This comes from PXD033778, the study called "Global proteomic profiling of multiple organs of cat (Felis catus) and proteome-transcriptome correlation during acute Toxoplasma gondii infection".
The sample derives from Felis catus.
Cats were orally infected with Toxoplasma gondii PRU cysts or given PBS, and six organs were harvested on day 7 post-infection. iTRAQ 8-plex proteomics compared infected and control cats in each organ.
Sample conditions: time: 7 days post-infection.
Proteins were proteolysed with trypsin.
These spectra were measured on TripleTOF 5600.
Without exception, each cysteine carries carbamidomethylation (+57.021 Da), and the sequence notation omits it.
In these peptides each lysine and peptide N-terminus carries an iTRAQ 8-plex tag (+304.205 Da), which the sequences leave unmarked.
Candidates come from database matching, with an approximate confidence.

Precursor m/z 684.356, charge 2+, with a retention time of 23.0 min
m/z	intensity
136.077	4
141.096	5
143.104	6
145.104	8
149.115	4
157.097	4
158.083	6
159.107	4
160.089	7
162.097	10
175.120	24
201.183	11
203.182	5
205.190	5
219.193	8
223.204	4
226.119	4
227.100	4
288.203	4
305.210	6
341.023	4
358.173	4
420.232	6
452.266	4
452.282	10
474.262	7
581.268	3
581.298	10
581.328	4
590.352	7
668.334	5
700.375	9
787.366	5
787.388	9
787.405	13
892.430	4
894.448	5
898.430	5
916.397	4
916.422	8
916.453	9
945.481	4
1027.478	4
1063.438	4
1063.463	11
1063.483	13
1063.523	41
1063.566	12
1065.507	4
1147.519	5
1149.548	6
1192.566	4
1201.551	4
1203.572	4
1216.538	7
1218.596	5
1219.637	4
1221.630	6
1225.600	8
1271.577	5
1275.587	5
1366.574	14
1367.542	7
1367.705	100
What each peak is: y1 +R = 175.12, y4 +VAE = 474.26, y6 +PE = 700.38, y7 +S = 787.39, y8 +E = 916.42, b1 +F = 452.28, b2 +E = 581.33, b5 +SPE = 894.45, y3-NH3 = 358.17, y8-H2O = 898.43, p = 1367.71, intact tag = 305.21
Best match: FESPEVAER (0.99)
Mods: only the fixed ones | Chemical formula: C53[13C]7H94N15[15N]O20 | Share of listed intensity explained: 35% | Cleavages seen: 5 of 8 | Protein match: RRM domain-containing protein (HNRNPM, A0ABI7ZIK1) | Position in protein: 750-758 | Protein's organism: Felis catus | Measured neutral mass: 1366.697 Da | Residues whose order the peaks leave open: P4-E5, V6-E8